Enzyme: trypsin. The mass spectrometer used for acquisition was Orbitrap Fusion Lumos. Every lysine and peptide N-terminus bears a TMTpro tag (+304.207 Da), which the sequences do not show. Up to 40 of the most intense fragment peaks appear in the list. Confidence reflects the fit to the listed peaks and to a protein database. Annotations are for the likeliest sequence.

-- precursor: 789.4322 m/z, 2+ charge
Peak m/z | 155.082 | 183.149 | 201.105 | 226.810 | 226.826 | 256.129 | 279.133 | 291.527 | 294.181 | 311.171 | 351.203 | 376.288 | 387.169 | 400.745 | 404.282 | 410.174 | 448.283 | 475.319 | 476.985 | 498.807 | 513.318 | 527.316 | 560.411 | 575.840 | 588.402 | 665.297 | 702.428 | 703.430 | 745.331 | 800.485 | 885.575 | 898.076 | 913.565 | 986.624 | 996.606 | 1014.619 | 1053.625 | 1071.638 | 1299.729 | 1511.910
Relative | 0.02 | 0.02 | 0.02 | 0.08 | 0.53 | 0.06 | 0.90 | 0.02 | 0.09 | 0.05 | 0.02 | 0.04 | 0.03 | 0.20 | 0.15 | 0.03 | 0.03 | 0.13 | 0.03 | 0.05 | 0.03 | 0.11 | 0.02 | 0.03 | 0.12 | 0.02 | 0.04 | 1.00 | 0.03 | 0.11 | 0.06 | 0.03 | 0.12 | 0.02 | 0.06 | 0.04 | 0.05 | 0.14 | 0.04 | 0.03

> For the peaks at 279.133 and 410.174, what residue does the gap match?
For a gap of 131.041, the match is methionine (M), with residue mass 131.040.

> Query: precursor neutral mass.
1576.850 Da, the result of (m/z minus 1.00728) times 2.

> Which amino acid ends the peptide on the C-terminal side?
Y = tyrosine.

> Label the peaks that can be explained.
internal-GP: 155.08
internal-TGP: 256.13
y2: 279.13
a1: 376.29
internal-TGPM: 387.17
b1: 404.28
y3: 410.17
b2: 475.32
a3: 560.41
b3: 588.40
y6: 665.30
b4: 703.43
b5: 800.49
a6: 885.58
b6: 913.57
a7: 986.62
b7-H2O: 996.61
b7: 1014.62
b8-H2O: 1053.63
b8: 1071.64
b10: 1299.73

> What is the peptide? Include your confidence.
VALDPLTGPMPY (99%)

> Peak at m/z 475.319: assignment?
mz=475.319; ion=b2; description=the first 2 residues (VA), charge 1+

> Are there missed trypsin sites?
Missed sites: 0.

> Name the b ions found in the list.
b1, b2, b3, b4, b5, b6, b7, b8 and b10.

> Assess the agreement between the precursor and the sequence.
With a calculated m/z of 789.4321, the error comes to +0.2 ppm.